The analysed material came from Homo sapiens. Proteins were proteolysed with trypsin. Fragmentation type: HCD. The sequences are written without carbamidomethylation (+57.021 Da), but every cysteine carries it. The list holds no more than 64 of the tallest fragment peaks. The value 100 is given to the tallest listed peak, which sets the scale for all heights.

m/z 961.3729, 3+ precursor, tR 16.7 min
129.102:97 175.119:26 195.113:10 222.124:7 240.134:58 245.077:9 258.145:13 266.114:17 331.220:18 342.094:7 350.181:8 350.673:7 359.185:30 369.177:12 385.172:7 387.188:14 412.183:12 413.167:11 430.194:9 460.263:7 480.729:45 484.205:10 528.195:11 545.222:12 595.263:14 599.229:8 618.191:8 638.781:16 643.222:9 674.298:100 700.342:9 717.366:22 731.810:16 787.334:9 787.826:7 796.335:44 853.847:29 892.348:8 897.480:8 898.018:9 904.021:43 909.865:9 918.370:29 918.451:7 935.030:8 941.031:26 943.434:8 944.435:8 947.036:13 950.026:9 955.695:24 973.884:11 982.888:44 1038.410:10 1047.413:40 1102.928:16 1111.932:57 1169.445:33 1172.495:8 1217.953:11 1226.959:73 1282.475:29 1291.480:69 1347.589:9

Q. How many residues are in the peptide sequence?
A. Residue count: 24.

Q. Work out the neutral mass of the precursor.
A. Subtract 1.00728 from the m/z and multiply the result by 3: 2881.097 Da.

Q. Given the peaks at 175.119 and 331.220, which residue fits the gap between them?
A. The gap comes to 156.101. The residue that fits is arginine (R), residue mass 156.101.

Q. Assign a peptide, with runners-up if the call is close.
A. (carb)-EKEDDEEEEDEDASGGDQDQEERR
Estimated confidence: very strong, 99%

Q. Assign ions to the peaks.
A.
m/z 175.12: y1
m/z 331.22: y2
m/z 460.26: y3
m/z 717.37: y5
m/z 359.19: y5^2+
m/z 480.73: y7^2+
m/z 595.26: y10^2+
m/z 638.78: y11^2+
m/z 1347.59: y12
m/z 674.30: y12^2+
m/z 731.81: y13^2+
m/z 796.34: y14^2+
m/z 853.85: y15^2+
m/z 918.37: y16^2+
m/z 982.89: y17^2+
m/z 1047.41: y18^2+
m/z 1111.93: y19^2+
m/z 1169.45: y20^2+
m/z 1226.96: y21^2+
m/z 1291.48: y22^2+
m/z 904.02: y23^3+
m/z 430.19: b3
m/z 545.22: b4
m/z 222.12: y3-NH3^2+
m/z 700.34: y5-NH3
m/z 350.18: y5-H2O^2+
m/z 350.67: y5-NH3^2+
m/z 1172.50: y10-NH3
m/z 787.33: y14-H2O^2+
m/z 787.83: y14-NH3^2+
m/z 973.88: y17-H2O^2+
m/z 1038.41: y18-H2O^2+
m/z 1102.93: y19-H2O^2+
m/z 1217.95: y21-H2O^2+
m/z 1282.48: y22-H2O^2+
m/z 412.18: b3-H2O
m/z 413.17: b3-NH3
m/z 528.20: b4-NH3
m/z 643.22: b5-NH3
m/z 955.70: parent-NH3^3+
m/z 240.13: internal KE-H2O
m/z 245.08: internal ED
m/z 258.15: internal KE